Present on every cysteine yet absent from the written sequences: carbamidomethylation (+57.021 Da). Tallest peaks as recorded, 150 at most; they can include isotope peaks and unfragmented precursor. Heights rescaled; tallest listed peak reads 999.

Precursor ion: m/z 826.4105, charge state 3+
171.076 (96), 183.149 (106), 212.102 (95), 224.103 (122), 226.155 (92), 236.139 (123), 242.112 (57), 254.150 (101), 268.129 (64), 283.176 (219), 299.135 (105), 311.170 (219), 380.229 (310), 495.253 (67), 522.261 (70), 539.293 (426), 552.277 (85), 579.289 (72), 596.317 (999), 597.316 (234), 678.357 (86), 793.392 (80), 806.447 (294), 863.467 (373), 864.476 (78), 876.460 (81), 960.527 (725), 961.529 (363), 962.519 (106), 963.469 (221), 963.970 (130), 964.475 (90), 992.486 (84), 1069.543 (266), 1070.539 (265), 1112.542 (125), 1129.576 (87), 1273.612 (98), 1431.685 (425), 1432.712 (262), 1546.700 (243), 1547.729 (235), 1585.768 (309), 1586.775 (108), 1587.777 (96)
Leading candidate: GPVGPSGP(ox)P(ox)GKDGTSGHPGPIGPP(ox)GPR (0.30)
Measured neutral mass: 2476.210 Da
Assignments: 171.076 internal GP(ox); 224.103 internal GPS-H2O; 226.155 a3; 236.139 b3-H2O; 242.112 internal GPS; 254.150 b3; 268.129 internal GPP(ox); 283.176 a4; 299.135 internal GPSG; 311.170 b4; 495.253 b6; 522.261 y5-NH3; 539.293 y5; 552.277 b7; 579.289 y6-NH3; 596.317 y6; 597.316 y6+i; 806.447 y8; 863.467 y9; 864.476 y9+i; 960.527 y10; 961.529 y10+i; 963.469 y20²⁺; 963.970 y20²⁺+i; 964.475 y20²⁺+2i; 1112.542 y24²⁺

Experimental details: Sample from Homo sapiens. The enzyme used for digestion was trypsin. Instrument | LTQ Orbitrap Velos.